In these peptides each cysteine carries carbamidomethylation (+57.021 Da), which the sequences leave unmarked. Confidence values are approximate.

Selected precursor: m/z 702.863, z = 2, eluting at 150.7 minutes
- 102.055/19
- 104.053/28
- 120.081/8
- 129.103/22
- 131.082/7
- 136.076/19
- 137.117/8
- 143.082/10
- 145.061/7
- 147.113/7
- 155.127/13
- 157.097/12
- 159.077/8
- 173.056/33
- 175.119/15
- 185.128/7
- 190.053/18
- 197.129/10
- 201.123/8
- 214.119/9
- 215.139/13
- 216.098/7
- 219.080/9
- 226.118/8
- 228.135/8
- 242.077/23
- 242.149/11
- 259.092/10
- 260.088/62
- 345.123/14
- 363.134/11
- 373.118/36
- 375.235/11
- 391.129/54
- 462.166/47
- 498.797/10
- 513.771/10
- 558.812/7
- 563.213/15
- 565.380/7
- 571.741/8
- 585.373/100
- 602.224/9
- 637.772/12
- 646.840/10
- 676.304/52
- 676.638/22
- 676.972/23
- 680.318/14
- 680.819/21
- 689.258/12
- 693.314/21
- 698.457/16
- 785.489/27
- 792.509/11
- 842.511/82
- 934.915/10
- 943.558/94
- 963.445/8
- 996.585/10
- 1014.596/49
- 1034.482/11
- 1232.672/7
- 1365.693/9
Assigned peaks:
175.119  y1 +R
375.235  y3 +TV
585.373  y5 +PI
698.457  y6 +I
785.489  y7 +S
842.511  y8 +G
943.558  y9 +T
1014.596  y10 +A
1232.672  y12 +SM
173.056  b1 +(carb)-E
260.088  b2 +S
391.129  b3 +M
462.166  b4 +A
563.213  b5 +T
996.585  y10-H2O
498.797  y10-H2O 2+
242.077  b2-H2O
373.118  b3-H2O
602.224  b6-H2O
689.258  b7-H2O
145.061  a1
363.134  a3
131.082  int TG-CO
159.077  int TG
197.129  int IT-H2O
201.123  int SI
215.139  int IT
219.080  int SM
102.055  E immonium
104.053  M immonium
Match: (carb)-ESMATGSIPITVR (secure, 99%)
Mods: carbamylation on the N-terminus; Formula: C58H101N17O21S; Calculated mass: 1403.7079 Da; Explained intensity: 65%; Bonds covered: 10 of 12; Source protein: DNA replication licensing factor MCM2 (MCM2, P49736); Location: 753-765; Protein's organism: Homo sapiens; Residues whose order the peaks leave open: P9-I10, T11-V12

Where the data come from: The material is from Homo sapiens. Sample details: material: cells; strain: 143B.TK- and its rho0 derivative (mixed); method: SILAC labelling, Q Exactive; silac mix: rho0 cells versus parental 143B.TK- cells. Cleavage enzyme: trypsin. The fragmentation method was HCD.